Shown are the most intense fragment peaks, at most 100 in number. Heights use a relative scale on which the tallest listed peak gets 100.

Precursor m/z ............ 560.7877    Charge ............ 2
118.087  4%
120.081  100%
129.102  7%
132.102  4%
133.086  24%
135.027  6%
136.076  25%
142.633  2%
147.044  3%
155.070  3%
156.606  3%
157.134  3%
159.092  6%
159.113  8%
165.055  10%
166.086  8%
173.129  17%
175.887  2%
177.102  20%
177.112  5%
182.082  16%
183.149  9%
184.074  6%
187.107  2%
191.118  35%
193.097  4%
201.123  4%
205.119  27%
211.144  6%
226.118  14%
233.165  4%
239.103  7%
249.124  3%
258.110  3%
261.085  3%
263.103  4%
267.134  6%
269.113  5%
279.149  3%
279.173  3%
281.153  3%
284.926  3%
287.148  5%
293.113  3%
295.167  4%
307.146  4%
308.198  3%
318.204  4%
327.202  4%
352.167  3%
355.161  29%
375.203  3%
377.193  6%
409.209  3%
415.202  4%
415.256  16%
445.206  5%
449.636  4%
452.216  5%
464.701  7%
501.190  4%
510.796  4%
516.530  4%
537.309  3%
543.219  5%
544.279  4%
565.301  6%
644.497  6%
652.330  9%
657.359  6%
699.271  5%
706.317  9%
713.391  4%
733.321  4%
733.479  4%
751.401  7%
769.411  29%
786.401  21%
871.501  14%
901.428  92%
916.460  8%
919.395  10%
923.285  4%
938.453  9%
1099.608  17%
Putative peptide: GFFPQEPLSV
P(correct): 0.99
Chemical formula: C54H77N11O15
Calculated mass: 1119.5601 Da
Matched intensity: 34%
Backbone bonds with an ion: 5 of 9
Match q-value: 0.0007
Neutral mass: 1119.561 Da
Stretches of unproven order: G1-F3, P4-E6
Fragment annotation: y1 (118.087), Imm-F (120.081), a2 (177.102), y2-H2O (187.107), y2 (205.119), y3 (318.204), b3 (352.167), int. PQE (355.161), y4 (415.256), int. PQEP (452.216), int. PQEPL (565.301), int. PQEPLS (652.330), b6 (706.317), y7-H2O (751.401), y7 (769.411), b8 (916.460)

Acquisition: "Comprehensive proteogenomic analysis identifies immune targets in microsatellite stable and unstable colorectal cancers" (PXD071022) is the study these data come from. Species sampled: Homo sapiens. Sample details: material: primary tumor tissue (colon); clinical group: colorectal adenocarcinoma; extract: HLA class I peptides (W6/32 immunoprecipitation). No protease step here; the peptides were measured undigested. For these measurements the instrument was Orbitrap Ascend.